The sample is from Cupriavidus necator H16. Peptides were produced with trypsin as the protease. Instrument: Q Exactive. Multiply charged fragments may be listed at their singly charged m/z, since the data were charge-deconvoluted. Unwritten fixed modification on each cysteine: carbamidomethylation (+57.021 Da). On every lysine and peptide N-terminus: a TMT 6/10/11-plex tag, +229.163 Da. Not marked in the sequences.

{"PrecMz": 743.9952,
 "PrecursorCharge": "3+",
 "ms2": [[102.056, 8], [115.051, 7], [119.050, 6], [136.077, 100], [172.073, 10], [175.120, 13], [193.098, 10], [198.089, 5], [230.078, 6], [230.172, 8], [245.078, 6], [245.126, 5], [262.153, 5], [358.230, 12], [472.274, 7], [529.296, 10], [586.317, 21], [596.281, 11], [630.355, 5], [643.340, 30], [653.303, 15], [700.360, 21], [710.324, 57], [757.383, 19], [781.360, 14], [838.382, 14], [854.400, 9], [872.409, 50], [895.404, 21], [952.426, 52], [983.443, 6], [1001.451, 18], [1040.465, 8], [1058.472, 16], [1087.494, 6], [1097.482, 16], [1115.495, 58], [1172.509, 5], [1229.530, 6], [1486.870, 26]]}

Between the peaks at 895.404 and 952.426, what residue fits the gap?
The two peaks differ by 57.022; this matches glycine (G), residue mass 57.021.

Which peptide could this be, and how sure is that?
QGGGGGGGDEGGYGGGAGGGGGYSR, 99%

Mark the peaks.
y1 (175.12) | y2 (262.15) | y6 (596.28) | y7 (653.30) | y8 (710.32) | y9 (781.36) | y10 (838.38) | y11 (895.40) | y12 (952.43) | y14 (1172.51) | y15 (1229.53) | b1 (358.23) | b3 (472.27) | b4 (529.30) | b5 (586.32) | b6 (643.34) | b7 (700.36) | b8 (757.38) | b9 (872.41) | b10 (1001.45) | b11 (1058.47) | b12 (1115.50) | y2-NH3 (245.13) | b9-H2O (854.40) | b10-H2O (983.44) | b11-H2O (1040.47) | b12-H2O (1097.48) | a12 (1087.49) | GG internal (115.05) | GGG internal (172.07) | GGD internal (230.08) | DE internal (245.08) | imm E (102.06) | imm Y (136.08) | whole tag (230.17)